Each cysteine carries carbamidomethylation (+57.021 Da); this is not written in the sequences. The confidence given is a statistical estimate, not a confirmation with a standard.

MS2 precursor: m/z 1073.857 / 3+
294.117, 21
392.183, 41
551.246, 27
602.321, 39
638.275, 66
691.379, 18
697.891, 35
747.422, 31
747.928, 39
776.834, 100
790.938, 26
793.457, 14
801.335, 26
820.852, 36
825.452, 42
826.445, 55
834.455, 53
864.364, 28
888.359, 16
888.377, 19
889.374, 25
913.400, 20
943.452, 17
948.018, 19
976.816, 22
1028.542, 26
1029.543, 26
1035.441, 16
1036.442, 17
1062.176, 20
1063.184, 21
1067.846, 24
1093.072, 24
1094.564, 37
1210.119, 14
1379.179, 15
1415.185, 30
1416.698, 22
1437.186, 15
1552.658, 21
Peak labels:
* 392.183 = b3
* 551.246 = y5
* 602.321 = b5
* 638.275 = y6
* 697.891 = b13 2+
* 747.422 = b14 2+
* 747.928 = b14 2+ isotope
* 776.834 = y13 2+
* 790.938 = b15 2+
* 801.335 = y7
* 825.452 = b16-H2O 2+
* 834.455 = b16 2+
* 888.377 = y8
* 913.400 = y16 2+
* 1028.542 = b19 2+
* 1035.441 = y9
* 1036.442 = y9 isotope
* 1067.846 = prec-H2O 3+
* 1093.072 = b20 2+
* 1210.119 = b22 2+
* 1552.658 = y13
Top hit: YEVPLPLKPASAQVSSPQYEFSYSSDSSR
Reliability: 0.90
Mods: none | Cleavages seen: 12 of 28 | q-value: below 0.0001 | Order not shown by the fragments: Y1-V3, P4-L5, P6-Q13, P17-Y19, S25-R29

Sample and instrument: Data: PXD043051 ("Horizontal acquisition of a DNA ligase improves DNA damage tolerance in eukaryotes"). This sample is of Adineta vaga origin. Recorded for this sample: material: whole animal soluble protein extract. Proteins were proteolysed with trypsin. Which instrument? timsTOF Pro.